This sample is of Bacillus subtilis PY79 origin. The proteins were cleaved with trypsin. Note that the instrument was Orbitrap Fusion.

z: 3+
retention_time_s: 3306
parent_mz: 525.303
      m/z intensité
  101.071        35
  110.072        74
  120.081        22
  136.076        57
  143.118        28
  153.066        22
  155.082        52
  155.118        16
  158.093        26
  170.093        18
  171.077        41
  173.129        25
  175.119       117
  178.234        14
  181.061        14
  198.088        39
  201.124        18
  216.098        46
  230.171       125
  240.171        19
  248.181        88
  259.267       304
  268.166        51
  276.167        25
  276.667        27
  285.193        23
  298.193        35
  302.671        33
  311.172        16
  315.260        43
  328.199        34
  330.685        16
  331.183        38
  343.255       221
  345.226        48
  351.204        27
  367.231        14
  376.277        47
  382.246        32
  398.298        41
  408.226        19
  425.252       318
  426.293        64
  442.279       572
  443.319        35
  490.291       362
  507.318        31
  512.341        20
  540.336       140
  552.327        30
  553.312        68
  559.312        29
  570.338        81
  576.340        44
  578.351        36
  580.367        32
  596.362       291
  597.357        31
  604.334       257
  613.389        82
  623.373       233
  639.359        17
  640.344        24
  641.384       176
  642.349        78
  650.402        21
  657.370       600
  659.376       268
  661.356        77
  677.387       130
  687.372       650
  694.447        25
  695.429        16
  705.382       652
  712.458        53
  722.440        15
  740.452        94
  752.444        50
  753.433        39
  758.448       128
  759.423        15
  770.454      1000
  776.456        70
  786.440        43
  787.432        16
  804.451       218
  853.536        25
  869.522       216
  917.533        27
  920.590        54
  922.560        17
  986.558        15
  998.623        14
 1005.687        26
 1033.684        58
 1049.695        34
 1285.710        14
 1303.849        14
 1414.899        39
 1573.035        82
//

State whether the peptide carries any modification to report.
Yes, this peptide carries a TMT 6/10/11-plex tag on the N-terminus and oxidation on M2.

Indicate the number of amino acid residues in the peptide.
Residues: 12.

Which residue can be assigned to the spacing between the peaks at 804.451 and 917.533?
Delta = 113.082; match: leucine or isoleucine (L/I) (residue mass 113.084).

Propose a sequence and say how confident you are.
{"(+229.16)-LM(+15.99)NTVLSQPGIR": 0.99}

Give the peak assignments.
770.454 → y7
705.382 → b4
687.372 → b4-H2O
657.370 → y6
442.279 → y4
490.291 → b2
425.252 → y4-NH3
604.334 → b3
343.255 → b1
804.451 → b5
869.522 → y8
641.384 → b4-CH4SO
540.336 → b3-CH4SO
677.387 → a4
230.171 → whole tag
175.119 → y1
740.452 → b5-CH4SO
570.338 → y5
776.456 → a5
553.312 → y5-NH3
426.293 → b2-CH4SO
155.082 → int. PG
268.166 → int. PGI
752.444 → y7-H2O
345.226 → y3
216.098 → int. NT
576.340 → a3
786.440 → b5-H2O
315.260 → a1
198.088 → int. NT-H2O
753.433 → y7-NH3
101.071 → imm(Q)
328.199 → y3-NH3
917.533 → b6
158.093 → y1-NH3
853.536 → b6-CH4SO
173.129 → int. TV-CO
640.344 → y6-NH3
201.124 → int. TV
639.359 → y6-H2O
986.558 → b7-H2O

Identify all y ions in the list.
y1, y3, y4, y5, y6, y7 and y8.

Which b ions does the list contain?
b1, b2, b3, b4, b5 and b6.

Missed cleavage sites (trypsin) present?
No, none.

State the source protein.
Uncharacterized protein YqgO (yqgO, P54492), residues 24 to 35.